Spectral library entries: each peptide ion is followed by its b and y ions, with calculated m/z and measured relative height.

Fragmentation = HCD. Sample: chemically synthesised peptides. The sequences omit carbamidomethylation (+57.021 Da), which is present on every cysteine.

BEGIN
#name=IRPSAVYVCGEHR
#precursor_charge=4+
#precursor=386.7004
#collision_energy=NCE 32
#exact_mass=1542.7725
156.593	1 (y2^2)
175.119	33 (y1)
270.192	18 (b2)
312.178	36 (y2)
329.640	34 (y5^2)
379.174	14 (y6^2)
441.220	5 (y3)
454.277	23 (b4)
460.706	7 (y7^2)
498.242	48 (y4)
525.314	93 (b5)
624.383	16 (b6)
658.273	100 (y5)
757.341	21 (y6)
787.446	3 (b7)
920.404	4 (y7)
END

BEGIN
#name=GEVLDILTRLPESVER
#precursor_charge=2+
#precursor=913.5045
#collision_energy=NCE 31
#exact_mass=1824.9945
175.119	50 (y1)
490.262	17 (y4)
656.883	100 (y11^2)
820.473	33 (y14^2)
END

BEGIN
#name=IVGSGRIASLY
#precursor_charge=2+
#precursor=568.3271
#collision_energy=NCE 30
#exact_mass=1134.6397
182.081	14 (y1)
213.160	23 (b2)
270.181	2 (b3)
295.165	4 (y2)
421.248	1 (b9^2)
683.420	1 (b7)
754.457	3 (b8)
779.441	3 (y7)
841.489	12 (b9)
866.473	4 (y8)
923.495	100 (y9)
954.573	11 (b10)
1022.563	15 (y10)
END